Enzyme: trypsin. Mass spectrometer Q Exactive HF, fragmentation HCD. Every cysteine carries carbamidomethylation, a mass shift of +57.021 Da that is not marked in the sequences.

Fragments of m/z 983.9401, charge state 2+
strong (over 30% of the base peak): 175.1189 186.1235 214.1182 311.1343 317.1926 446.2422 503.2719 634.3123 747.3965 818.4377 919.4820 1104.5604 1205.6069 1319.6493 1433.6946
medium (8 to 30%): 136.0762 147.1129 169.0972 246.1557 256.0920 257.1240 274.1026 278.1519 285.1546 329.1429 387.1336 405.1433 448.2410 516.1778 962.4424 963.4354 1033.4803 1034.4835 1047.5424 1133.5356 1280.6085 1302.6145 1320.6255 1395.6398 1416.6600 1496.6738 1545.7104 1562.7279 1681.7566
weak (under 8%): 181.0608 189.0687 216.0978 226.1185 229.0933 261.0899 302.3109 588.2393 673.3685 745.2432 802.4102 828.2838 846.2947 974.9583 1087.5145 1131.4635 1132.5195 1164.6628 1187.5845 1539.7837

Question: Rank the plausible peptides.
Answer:
1. ESGMENNTGQTALMWAAR (confidence 99%)

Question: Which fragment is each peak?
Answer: y1 175.1189; int. GM 189.0687; int. NT 216.0978; int. NN 229.0933; y2 246.1557; b3-H2O 256.0920; int. ME 261.0899; b3 274.1026; y3 317.1926; b4-H2O 387.1336; b4 405.1433; y4 503.2719; b5-H2O 516.1778; y5 634.3123; b7-NH3 745.2432; y6 747.3965; y7 818.4377; b8-NH3 846.2947; y8 919.4820; y9 1047.5424; y10 1104.5604; y11 1205.6069; y12-NH3 1302.6145; y12 1319.6493; y13-NH3 1416.6600; y13 1433.6946; y14-NH3 1545.7104; y14 1562.7279
Probable co-eluting peptide: NVAGQTDFVACENIPAMK, charge 2, m/z 982.96; its peaks: y1 147.1129; b2 214.1182; y2 278.1519; b3 285.1546; y4 446.2422; y6 673.3685; y7 802.4102; y8 962.4424; y9 1033.4803